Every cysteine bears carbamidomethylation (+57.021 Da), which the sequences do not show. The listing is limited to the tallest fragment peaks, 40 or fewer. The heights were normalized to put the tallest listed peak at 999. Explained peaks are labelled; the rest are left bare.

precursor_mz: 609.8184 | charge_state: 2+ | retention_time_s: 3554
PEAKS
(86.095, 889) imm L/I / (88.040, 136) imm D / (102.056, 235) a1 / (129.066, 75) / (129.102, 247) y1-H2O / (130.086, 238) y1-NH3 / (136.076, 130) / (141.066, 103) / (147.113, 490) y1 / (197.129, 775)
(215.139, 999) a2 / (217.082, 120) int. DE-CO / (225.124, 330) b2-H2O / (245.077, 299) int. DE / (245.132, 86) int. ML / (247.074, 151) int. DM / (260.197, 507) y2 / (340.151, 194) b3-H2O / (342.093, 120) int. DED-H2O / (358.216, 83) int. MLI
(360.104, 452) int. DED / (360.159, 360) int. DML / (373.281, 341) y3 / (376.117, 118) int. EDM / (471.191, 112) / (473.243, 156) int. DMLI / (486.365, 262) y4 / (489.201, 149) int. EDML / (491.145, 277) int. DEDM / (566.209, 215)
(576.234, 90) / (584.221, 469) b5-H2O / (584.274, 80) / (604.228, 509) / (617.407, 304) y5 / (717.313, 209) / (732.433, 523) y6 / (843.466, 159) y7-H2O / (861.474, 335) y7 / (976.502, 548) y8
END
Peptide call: ELDEDMLIIK
Probability: 99%
PTMs: none | Calculated monoisotopic mass: 1217.6213 Da | Precursor mass error: +0.7 ppm | Intensity explained: 81% | Cleavages seen: 8 of 9 | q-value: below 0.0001 | Protein match: Large ribosomal subunit protein uL22 (rplV, A0A0B7H2S4) | Order taken from the database: E1-L2

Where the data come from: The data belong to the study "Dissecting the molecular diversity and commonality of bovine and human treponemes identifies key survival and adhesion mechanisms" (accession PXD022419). Sample details: organism: Treponema phagedenis; material: cell pellet. The sample was digested using trypsin. Recorded on Q Exactive.